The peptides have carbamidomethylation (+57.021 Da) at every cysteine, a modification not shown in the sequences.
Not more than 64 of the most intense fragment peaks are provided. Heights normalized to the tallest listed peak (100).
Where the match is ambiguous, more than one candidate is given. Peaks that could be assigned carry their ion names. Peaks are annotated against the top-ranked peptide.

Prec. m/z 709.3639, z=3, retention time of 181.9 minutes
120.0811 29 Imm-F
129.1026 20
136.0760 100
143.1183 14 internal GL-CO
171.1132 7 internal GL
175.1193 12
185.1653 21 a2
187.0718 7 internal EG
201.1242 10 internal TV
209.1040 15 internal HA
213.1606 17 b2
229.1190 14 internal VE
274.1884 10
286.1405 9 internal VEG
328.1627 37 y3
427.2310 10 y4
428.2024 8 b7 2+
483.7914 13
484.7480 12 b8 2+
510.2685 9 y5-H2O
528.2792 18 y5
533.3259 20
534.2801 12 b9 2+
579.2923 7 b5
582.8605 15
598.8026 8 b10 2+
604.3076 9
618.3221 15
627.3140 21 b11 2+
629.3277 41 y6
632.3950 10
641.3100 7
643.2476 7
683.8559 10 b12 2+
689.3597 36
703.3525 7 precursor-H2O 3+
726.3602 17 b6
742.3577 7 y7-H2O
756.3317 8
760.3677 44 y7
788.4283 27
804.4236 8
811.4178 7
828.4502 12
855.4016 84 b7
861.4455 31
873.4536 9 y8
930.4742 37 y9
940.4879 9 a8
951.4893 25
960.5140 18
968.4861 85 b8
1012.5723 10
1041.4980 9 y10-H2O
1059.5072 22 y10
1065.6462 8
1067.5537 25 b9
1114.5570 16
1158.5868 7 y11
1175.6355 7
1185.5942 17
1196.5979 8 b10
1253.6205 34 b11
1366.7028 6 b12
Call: VIHDNFEIVEGLMTTVHAT
Conf.: 99%
Alternative assignments: none close
Modified residues: none | Formula: C94H148N24O30S | Monoisotopic mass: 2125.0514 Da | Precursor mass error: +8.7 ppm | Cleavages seen: 13 of 18 | Measured neutral mass: 2125.070 Da | Cleavage: one end was not made by the enzyme

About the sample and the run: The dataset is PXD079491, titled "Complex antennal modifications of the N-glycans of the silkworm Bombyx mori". Sample organism: Bombyx mori. Cleavage enzyme: trypsin. Run on Q Exactive HF, fragmented with HCD.